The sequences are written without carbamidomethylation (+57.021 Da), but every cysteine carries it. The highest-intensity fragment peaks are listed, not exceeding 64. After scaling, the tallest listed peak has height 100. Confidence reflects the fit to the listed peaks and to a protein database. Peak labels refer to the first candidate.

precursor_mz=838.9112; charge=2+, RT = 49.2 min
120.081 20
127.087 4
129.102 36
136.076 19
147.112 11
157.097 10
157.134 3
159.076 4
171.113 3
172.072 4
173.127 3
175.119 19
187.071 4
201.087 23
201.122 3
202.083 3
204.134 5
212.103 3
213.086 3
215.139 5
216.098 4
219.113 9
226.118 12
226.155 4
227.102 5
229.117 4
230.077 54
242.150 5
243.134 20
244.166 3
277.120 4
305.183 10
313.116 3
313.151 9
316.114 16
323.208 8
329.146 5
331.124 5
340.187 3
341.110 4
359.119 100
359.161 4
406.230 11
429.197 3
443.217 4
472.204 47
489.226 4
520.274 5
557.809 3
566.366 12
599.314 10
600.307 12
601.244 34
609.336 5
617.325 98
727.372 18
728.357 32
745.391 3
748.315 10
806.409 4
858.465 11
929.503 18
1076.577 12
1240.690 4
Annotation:
y1 +K	147.112
y2 +G	204.134
y3 +T	305.183
y4 +T	406.230
y5 +N	520.274
y6 +P	617.325
y7 +Q	745.391
y8 +I	858.465
y9 +A	929.503
y10 +F	1076.577
b2 +(carb)-DA	230.077
b3 +E	359.119
b4 +L	472.204
b5 +E	601.244
b6 +F	748.315
y1-H2O	129.102
y6-H2O	599.314
y6-NH3	600.307
y7-H2O	727.372
y7-NH3	728.357
b3-H2O	341.110
a2	202.083
a3	331.124
int TG	159.076
int AE	201.087
int PN	212.103
int EL-CO	215.139
int NT	216.098
int FA	219.113
int QP	226.118
int IQ	242.150
int EL	243.134
int EF	277.120
int PNT	313.151
immonium F	120.081
Possible sequences:
1. (carb)-DAELEFAIQPNTTGK (0.99)
Modifications: carbamylation on the N-terminus
Chemical formula: C72H113N19O27
Calculated mass: 1675.8053 Da
Error: +1.5 ppm
Intensity explained: 80%
Order not fixed by the main ion series: D1-A2

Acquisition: The analysed material came from Homo sapiens. Recorded for this sample: material: lung tissue; clinical group: lung squamous cell carcinoma tumor; method: label-free LC-MS/MS, Q Exactive, basic reversed-phase fractionation; fraction: bRPLC fraction 06. Ion dissociation was performed by HCD.